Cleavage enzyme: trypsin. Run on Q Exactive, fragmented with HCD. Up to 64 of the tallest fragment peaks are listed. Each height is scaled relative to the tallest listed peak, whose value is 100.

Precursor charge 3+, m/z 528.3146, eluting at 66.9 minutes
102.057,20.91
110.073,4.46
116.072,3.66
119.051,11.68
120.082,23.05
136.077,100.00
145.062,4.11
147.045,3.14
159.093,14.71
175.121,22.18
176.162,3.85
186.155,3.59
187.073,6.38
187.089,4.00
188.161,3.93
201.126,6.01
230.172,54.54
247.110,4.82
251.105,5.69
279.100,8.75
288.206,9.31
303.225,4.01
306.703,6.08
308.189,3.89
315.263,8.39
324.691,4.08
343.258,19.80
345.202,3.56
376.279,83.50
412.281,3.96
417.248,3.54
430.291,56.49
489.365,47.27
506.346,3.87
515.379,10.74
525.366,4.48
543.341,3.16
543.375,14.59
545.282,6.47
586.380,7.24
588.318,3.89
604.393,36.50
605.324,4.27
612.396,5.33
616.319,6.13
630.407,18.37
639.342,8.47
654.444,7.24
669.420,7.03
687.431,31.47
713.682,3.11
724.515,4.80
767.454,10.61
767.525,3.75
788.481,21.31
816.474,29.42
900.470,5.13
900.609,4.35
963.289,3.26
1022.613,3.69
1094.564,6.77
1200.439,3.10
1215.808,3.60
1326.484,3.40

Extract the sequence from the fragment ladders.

Precursor at m/z 528.3146 and 3+, hence neutral mass 1581.922 Da.

y fragments, read from the C-terminus, starting with one water and one proton (19.018):
y1 376.279: +357.261 = K(+229.16)
y2 489.365: +113.086 = L/I
y3 604.393: +115.028 = tentatively D
y4 767.454: +163.061 = Y
The whole peptide (MH+) lies 815.48 above the last y ion, matching a gap of unknown composition

b series, N-terminal residue first, counted from a proton (1.007):
b1 343.258: +342.251 = L/I with the terminal +229.16
b2 430.291: +87.033 = S
b3 543.375: +113.084 = L/I
b4 630.407: +87.032 = S
b5 687.431: +57.024 = G
b6 816.474: +129.043 = E
b8 1094.564: +278.090 = tentatively D + Y, or F + M, or M + M(+15.99), order unknown
Going from the last b ion to the whole peptide (MH+ minus water): 470.35 = tentatively K(+229.16) + L/I, order unknown

That gives (tmt)-LSLSGEY[115.028 Da]LK(tmt); these steps do not settle the rest. Mass does not tell L from I, so L stands for either.

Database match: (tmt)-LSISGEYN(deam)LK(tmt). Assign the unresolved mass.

115.028 = N(deam) (calculated 115.027)
Whole peptide: calculated 1581.902 Da, measured 1581.922.

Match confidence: near certain
Annotated peaks:
136.077: immonium Y
376.279: y1
430.291: b2
230.172: whole tag
489.365: y2
604.393: y3
687.431: b5
816.474: b6
788.481: a6
102.057: immonium E
343.258: b1
630.407: b4
543.375: b3
515.379: a3
767.454: y4
279.100: internal YN(deam)
315.263: a1
586.380: y3-H2O
669.420: b5-H2O
1094.564: b8
187.073: internal GE
201.126: internal SI
251.105: internal YN(deam)-CO
612.396: b4-H2O
525.366: b3-H2O
145.062: internal SG
412.281: b2-H2O